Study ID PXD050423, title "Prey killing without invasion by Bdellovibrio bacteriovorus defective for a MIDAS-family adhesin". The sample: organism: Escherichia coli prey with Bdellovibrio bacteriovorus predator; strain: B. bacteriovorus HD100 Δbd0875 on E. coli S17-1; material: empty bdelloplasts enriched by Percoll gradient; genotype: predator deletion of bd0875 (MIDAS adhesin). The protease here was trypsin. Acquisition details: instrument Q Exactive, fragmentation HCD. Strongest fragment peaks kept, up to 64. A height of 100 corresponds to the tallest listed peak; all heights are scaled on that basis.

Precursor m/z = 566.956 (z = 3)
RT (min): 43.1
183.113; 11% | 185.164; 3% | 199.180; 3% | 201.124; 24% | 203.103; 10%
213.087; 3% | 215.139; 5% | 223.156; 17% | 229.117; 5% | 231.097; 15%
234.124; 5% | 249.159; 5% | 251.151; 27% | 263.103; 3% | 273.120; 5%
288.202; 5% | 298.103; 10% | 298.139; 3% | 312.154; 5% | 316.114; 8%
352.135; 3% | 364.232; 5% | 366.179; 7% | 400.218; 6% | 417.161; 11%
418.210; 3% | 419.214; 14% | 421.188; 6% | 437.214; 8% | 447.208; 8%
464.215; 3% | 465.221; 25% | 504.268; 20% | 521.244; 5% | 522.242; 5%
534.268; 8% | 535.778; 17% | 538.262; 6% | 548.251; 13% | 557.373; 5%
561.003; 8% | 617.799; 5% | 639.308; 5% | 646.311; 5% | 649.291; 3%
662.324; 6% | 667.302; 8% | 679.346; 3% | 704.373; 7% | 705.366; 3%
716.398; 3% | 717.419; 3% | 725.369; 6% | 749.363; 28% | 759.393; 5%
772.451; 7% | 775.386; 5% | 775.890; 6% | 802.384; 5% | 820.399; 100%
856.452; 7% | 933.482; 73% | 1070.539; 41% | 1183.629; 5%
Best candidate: VTEADIHIASQLMDR
P(correct): 0.99
Modified residues: none
Formula: C71H119N21O25S
Calculated mass: 1697.8407 Da
Intensity explained: 68%
Bond coverage: 10 of 14
Measured neutral mass: 1697.846 Da
Fragment annotation: 183.113 = b2-H2O; 201.124 = b2; 203.103 = int(TE-CO); 213.087 = int(TE-H2O); 223.156 = int(IH-CO); 229.117 = int(DI); 231.097 = int(TE); 251.151 = int(IH); 273.120 = y2-NH3; 298.103 = int(EAD-H2O); 312.154 = b3-H2O; 316.114 = int(EAD); 364.232 = int(IHI); 366.179 = y6-H2O 2+; 400.218 = int(IASQ); 417.161 = int(TEAD); 421.188 = y3; 437.214 = int(ADIH); 534.268 = y4; 535.778 = y9 2+; 662.324 = y5; 705.366 = b13 2+; 749.363 = y6; 802.384 = y7-H2O; 820.399 = y7; 933.482 = y8; 1070.539 = y9; 1183.629 = y10